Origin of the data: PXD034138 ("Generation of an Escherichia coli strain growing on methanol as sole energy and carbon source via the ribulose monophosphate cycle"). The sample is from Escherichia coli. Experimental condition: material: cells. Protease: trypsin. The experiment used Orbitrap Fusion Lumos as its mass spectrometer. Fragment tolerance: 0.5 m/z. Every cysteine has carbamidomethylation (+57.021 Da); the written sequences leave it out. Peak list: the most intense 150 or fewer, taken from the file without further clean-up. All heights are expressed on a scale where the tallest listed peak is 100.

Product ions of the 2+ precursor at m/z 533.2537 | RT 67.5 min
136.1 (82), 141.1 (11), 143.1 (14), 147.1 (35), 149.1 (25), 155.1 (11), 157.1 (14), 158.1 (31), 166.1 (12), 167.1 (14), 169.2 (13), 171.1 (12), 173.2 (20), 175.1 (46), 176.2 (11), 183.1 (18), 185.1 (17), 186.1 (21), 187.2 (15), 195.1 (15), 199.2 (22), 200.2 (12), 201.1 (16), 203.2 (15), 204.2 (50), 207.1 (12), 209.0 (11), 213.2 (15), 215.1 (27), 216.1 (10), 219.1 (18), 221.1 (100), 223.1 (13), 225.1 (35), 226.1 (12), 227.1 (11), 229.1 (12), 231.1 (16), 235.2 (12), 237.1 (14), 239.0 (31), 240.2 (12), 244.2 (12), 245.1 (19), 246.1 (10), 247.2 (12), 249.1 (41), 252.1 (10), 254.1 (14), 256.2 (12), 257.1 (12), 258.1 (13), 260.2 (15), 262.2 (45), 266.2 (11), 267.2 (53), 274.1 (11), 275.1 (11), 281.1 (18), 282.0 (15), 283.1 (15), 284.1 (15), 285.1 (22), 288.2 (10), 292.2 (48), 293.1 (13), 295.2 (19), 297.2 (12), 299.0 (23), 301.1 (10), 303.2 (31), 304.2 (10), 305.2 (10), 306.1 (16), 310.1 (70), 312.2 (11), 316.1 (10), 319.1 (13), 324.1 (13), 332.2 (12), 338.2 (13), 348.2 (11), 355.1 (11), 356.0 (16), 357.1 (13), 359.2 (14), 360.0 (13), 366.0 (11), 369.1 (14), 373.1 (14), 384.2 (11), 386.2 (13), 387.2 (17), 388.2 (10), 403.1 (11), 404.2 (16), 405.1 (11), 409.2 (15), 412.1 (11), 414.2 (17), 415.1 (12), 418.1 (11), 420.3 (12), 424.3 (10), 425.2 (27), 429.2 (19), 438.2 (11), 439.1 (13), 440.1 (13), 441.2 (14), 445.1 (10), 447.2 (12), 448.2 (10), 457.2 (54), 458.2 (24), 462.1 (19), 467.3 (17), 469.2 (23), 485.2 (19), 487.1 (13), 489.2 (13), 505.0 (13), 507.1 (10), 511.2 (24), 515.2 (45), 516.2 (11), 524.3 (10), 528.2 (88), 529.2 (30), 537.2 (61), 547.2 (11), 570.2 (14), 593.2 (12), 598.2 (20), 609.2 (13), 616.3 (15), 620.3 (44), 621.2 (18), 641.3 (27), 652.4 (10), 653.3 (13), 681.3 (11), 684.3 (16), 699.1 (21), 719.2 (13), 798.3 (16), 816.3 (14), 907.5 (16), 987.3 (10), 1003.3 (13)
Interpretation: [Carbamyl]-EHFAIYKD - 0.80
Observed mass: 1064.493 Da
Fragment ions: 136.1 is immonium Y, 262.2 is y2, 292.2 is b2-H2O, 310.1 is b2, 425.2 is y3, 429.2 is a3, 439.1 is b3-H2O, 457.2 is b3, 524.3 is p-H2O++, 528.2 is b4, 529.2 is b4 isotope, 609.2 is y5, 641.3 is b5